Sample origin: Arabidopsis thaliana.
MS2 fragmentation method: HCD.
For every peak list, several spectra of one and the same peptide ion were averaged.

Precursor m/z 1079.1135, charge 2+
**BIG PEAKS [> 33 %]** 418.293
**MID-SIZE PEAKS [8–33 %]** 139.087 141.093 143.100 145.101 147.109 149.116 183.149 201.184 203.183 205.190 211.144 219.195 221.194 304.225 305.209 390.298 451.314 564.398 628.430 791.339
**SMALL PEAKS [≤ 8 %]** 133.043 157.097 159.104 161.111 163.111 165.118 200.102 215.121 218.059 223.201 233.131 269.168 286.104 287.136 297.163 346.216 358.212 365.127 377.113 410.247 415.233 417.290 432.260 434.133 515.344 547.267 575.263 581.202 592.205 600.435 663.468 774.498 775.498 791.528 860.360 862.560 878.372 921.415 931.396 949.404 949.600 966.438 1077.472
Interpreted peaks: 451.31 = y1+ +K[iTRAQ8plex]; 564.40 = y2+ +L; 663.47 = y3+ +V; 791.53 = y4+ +Q; 862.56 = y5+ +A; 949.60 = y6+ +S; 418.29 = b1+ +[iTRAQ8plex]-L; 515.34 = b2+ +P; 628.43 = b3+ +L; 775.50 = b4+ +F; 774.50 = y4-NH3+; 390.30 = a1+; 600.44 = a3+; 287.14 = internal SAQ; 358.21 = internal PLF; 365.13 = internal FGC[Carbamidomethyl]; 377.11 = internal C[Carbamidomethyl]TD; 415.23 = internal PLFG; 434.13 = internal GC[Carbamidomethyl]TD; 575.26 = internal PLFGC[Carbamidomethyl]; 133.04 = C(cam) immonium; 305.21 = intact tag
Candidate: [iTRAQ8plex]-LPLFGC[Carbamidomethyl]TDSAQVLK[iTRAQ8plex], probability 99%
Modifications: an iTRAQ 8-plex tag on the N-terminus, carbamidomethylation on C6 and an iTRAQ 8-plex tag on K14
Cleavages seen: 10 of 13